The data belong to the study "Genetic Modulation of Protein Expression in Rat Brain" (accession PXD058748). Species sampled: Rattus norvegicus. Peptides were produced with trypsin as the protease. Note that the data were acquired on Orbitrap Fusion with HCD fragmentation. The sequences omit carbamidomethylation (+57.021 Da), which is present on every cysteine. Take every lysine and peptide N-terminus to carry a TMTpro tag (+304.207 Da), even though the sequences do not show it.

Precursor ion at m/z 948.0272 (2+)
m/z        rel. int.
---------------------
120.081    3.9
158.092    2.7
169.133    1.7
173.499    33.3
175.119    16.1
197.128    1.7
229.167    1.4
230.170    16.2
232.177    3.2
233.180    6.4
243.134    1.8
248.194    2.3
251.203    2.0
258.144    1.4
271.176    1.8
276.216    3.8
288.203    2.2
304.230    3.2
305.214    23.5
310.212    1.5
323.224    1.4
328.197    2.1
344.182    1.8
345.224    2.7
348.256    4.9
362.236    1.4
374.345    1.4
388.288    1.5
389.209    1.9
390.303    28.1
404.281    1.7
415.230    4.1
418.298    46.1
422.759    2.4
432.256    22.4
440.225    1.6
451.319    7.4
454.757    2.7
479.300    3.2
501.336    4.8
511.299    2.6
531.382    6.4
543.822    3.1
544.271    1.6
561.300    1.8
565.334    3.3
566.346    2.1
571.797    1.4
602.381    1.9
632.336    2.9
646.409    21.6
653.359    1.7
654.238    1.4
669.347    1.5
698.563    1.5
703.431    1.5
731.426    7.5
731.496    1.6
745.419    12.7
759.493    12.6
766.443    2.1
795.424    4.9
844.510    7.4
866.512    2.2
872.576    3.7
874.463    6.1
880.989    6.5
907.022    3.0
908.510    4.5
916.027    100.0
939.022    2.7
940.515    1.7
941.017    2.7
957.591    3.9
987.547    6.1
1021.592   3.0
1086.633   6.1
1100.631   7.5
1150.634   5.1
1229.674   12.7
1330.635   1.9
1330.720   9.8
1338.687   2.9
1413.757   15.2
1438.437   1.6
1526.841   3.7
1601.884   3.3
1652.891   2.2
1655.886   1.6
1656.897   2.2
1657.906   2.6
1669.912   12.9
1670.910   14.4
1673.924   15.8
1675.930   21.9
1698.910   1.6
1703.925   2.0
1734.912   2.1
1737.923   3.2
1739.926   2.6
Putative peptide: LM(ox)TEIIELAESGIR
Chance of being right: 0.99
Measured neutral mass: 1894.040 Da
Annotation: 175.119 (y1), 288.203 (y2), 345.224 (y3), 432.256 (y4), 561.300 (y5), 632.336 (y6), 745.419 (y7), 874.463 (y8), 987.547 (y9), 1100.631 (y10), 1229.674 (y11), 1330.720 (y12), 418.298 (b1), 565.334 (b2), 795.424 (b4), 908.510 (b5), 1021.592 (b6), 1150.634 (b7), 158.092 (y1-NH3), 271.176 (y2-NH3), 328.197 (y3-NH3), 415.230 (y4-NH3), 544.271 (y5-NH3), 1413.757 (y13-CH4SO), 501.336 (b2-CH4SO), 602.381 (b3-CH4SO), 731.426 (b4-CH4SO), 844.510 (b5-CH4SO), 957.591 (b6-CH4SO), 1086.633 (b7-CH4SO), 390.303 (a1), 916.027 (parent-CH4SO++), 939.022 (parent-H2O++), 258.144 (internal-SGI), 344.182 (internal-TEI), 305.214 (cleaved tag)